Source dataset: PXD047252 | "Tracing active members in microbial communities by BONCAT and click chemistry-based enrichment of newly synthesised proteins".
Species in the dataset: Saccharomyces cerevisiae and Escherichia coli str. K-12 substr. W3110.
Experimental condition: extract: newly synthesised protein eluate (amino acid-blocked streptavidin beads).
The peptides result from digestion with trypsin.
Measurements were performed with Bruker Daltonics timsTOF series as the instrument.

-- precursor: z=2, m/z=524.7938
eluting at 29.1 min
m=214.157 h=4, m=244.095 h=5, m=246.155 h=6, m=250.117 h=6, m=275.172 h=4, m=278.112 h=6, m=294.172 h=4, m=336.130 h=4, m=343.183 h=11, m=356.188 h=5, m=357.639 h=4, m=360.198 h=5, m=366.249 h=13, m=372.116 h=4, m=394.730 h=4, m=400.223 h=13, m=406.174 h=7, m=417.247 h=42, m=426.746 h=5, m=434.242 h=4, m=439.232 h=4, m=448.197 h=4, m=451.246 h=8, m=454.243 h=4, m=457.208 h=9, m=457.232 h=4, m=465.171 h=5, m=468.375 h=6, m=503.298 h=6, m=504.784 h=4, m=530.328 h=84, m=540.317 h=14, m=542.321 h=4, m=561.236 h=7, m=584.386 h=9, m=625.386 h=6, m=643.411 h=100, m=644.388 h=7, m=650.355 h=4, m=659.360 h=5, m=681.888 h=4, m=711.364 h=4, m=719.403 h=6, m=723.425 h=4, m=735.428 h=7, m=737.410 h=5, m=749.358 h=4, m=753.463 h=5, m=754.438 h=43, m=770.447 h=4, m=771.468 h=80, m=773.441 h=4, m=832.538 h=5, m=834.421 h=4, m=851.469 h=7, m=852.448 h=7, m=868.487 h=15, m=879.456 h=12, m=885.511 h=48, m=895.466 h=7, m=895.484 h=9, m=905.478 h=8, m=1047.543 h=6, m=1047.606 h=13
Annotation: 417.247 = y3 +RIE; 530.328 = y4 +I; 643.411 = y5 +L; 771.468 = y6 +Q; 885.511 = y7 +N; 278.112 = b2 +YN; 406.174 = b3 +Q; 394.730 = b6^2 +LIR; 400.223 = y3-NH3; 753.463 = y6-H2O; 754.438 = y6-NH3; 868.487 = y7-NH3; 250.117 = a2
ID: YNQLIRIE [almost certain]
Theoretical neutral mass: 1047.5713 Da; Backbone bonds with an ion: 6 of 7; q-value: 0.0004; From protein: Enolase (eno, P0A6Q1); Protein's organism: Escherichia coli; Precursor neutral mass: 1047.573 Da; Termini: one end was not made by the enzyme; Stretches of unproven order: I7-E8